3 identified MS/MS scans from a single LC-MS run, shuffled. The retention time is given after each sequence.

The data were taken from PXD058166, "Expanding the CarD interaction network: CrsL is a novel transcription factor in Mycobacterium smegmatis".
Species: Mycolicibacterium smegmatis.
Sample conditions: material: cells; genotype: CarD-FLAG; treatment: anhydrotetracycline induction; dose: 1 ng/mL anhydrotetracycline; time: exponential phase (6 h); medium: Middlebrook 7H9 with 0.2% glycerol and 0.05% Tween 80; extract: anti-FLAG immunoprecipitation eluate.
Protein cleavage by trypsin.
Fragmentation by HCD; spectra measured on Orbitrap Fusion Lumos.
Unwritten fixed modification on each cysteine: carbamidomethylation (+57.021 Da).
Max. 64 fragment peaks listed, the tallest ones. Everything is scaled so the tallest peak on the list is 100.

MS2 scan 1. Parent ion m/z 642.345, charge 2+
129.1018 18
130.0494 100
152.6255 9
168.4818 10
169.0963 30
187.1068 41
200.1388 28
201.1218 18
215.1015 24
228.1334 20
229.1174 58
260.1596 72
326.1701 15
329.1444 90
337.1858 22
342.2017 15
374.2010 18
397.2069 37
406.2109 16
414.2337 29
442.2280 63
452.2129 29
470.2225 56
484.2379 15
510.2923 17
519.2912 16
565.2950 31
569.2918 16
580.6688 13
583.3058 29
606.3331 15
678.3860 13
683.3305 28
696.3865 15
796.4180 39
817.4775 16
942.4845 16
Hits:
* IDLPASVDVNIQ (prob. 99%)
Labelled peaks: 260.1596 is y2, 374.2010 is y3, 942.4845 is y9, 229.1174 is b2, 342.2017 is b3, 510.2923 is b5, 696.3865 is b7, 130.0494 is y1-NH3, 678.3860 is b7-H2O, 201.1218 is a2, 326.1701 is int DLP, 329.1444 is int DVN, 397.2069 is int DLPA, 442.2280 is int DVNI, 470.2225 is int PASVD, 569.2918 is int PASVDV
Recorded at 58.9 min

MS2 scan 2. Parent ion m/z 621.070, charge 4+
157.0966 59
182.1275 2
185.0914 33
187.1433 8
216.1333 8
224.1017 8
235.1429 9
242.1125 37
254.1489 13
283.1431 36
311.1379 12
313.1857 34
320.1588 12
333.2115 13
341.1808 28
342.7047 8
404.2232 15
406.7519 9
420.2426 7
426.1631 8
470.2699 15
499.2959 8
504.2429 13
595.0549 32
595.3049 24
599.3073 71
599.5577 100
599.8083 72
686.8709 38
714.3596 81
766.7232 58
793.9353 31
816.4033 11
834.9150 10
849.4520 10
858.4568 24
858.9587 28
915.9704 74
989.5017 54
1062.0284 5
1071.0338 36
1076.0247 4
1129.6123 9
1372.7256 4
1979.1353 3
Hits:
* SPGVYFDETIDKSTEKTLHSVK (prob. 99%)
Labelled peaks: 333.2115 is y3, 470.2699 is y4, 342.7047 is y6^2, 406.7519 is y7^2, 1129.6123 is y10, 1372.7256 is y12, 686.8709 is y12^2, 793.9353 is y14^2, 858.4568 is y15^2, 915.9704 is y16^2, 989.5017 is y17^2, 1071.0338 is y18^2, 714.3596 is y18^3, 599.3073 is y21^4, 185.0914 is b2, 242.1125 is b3, 341.1808 is b4, 504.2429 is b5, 849.4520 is y15-H2O^2, 1062.0284 is y18-H2O^2, 224.1017 is b3-H2O, 157.0966 is a2, 313.1857 is a4, 216.1333 is int KS, 254.1489 is int PGV, 283.1431 is int YF-CO, 311.1379 is int YF, 320.1588 is int GVY, 426.1631 is int YFD, 599.5577 is y21^4 iso1, 599.8083 is y21^4 iso2, 858.9587 is y15^2 iso1
Recorded at 34.3 min

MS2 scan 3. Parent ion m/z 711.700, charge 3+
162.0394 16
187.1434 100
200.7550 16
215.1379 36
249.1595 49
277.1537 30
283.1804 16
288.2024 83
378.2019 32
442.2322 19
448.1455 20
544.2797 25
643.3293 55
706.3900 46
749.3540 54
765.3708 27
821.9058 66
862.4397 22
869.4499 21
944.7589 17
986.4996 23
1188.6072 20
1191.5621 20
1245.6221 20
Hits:
* TIYILDEPTTGLHFEDIR (prob. 99%)
Labelled peaks: 288.2024 is y2, 986.4996 is y8, 544.2797 is y9^2, 1188.6072 is y10, 643.3293 is y11^2, 765.3708 is y13^2, 821.9058 is y14^2, 215.1379 is b2, 378.2019 is b3, 869.4499 is y15-H2O^2, 187.1434 is a2, 249.1595 is int IY-CO, 277.1537 is int IY
Recorded at 58.1 min